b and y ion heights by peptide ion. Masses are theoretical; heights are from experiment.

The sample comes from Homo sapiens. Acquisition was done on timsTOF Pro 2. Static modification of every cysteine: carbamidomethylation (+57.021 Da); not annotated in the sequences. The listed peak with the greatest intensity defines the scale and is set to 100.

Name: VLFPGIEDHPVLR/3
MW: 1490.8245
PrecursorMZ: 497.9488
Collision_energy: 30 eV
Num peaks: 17
288.20 57 y2
311.20 49 y5++
368.71 45 y6++
387.27 31 y3
433.23 37 y7++
484.32 67 y4
489.77 90 y8++
514.30 41 b5
518.28 76 y9++
566.81 81 y10++
621.38 100 y5
640.34 88 y11++
736.41 55 y6
865.45 66 y7
978.54 12 y8
1035.56 75 y9
1132.61 29 y10

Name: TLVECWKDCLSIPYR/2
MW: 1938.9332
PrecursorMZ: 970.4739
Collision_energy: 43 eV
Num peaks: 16
314.21 72 b3
435.24 86 y3
443.25 45 b4
548.32 41 y4
603.28 46 b5
635.35 30 y5
748.44 84 y6
789.36 60 b6
908.47 100 y7
1023.49 30 y8
1151.59 35 y9
1192.51 29 b9
1337.67 20 y10
1392.63 12 b11
1497.70 12 y11
1626.74 17 y12

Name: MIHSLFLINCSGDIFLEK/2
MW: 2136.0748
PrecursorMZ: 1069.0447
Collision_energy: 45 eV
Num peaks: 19
276.16 36 y2
382.19 33 b3
389.24 38 y3
469.22 42 b4
536.31 71 y4
582.31 62 b5
649.39 43 y5
729.38 64 b6
821.44 90 y7
842.46 100 b7
955.54 15 b8
1068.50 43 y9
1069.59 15 b9
1182.55 14 y10
1229.62 35 b10
1295.63 71 y11
1408.71 56 y12
1555.78 40 y13
1668.87 17 y14

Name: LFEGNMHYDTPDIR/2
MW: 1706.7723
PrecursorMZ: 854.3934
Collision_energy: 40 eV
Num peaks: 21
261.16 42 b2
288.20 100 y2
390.20 41 b3
500.28 41 y4
561.27 24 b5
601.33 61 y5
692.31 11 b6
716.36 24 y6
829.37 10 b7
879.42 36 y7
992.43 24 b8
1016.48 11 y8
1107.46 37 b9
1147.52 39 y9
1208.50 34 b10
1261.56 10 y10
1305.56 11 b11
1318.58 11 y11
1420.58 38 b12
1447.63 19 y12
1533.67 11 b13

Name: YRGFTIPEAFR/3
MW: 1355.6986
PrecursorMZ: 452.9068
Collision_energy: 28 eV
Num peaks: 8
310.16 39 y5++
393.22 74 y3
522.27 100 y4
524.26 63 b4
597.32 97 y10++
619.32 57 y5
625.31 61 b5
738.39 33 b6

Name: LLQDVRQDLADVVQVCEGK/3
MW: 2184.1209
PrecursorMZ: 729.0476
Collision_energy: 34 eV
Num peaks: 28
333.18 30 y3
355.23 37 b3
360.67 49 y6++
427.25 48 b7++
484.76 77 b8++
493.21 67 y4
541.30 50 b9++
576.82 38 b10++
592.28 57 y5
634.34 81 b11++
683.87 42 b12++
720.33 86 y6
797.43 26 b14++
808.91 74 y14++
819.40 45 y7
858.44 43 y15++
915.95 100 y16++
918.47 64 y8
968.52 40 b8
979.98 64 y17++
1033.50 12 y9
1036.53 55 y18++
1104.54 36 y10
1152.64 13 b10
1267.66 24 b11
1332.65 13 y12
1366.73 45 b12
1465.80 46 b13

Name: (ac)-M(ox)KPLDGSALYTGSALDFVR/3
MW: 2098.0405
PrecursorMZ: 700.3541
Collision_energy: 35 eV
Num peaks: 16
325.19 24 y5++
394.19 15 b7++
415.20 8 b3
429.70 36 b8++
536.28 4 y4
621.33 18 y11++
643.31 16 b5
649.37 9 y5
656.85 15 y12++
700.36 100 y13++
786.39 16 y15++
787.37 12 b7
858.40 3 b8
955.50 10 y18++
1241.65 3 y11
1312.69 13 y12

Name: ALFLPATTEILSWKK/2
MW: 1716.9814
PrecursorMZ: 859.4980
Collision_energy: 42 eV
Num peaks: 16
332.20 100 b3
445.28 23 b4
461.29 10 y3
542.33 10 b5
548.32 32 y4
661.40 20 y5
774.49 10 y6
815.47 18 b8
903.53 10 y7
944.51 18 b9
1004.58 8 y8
1105.63 16 y9
1176.66 10 y10
1273.72 43 y11
1386.80 9 y12
1533.87 4 y13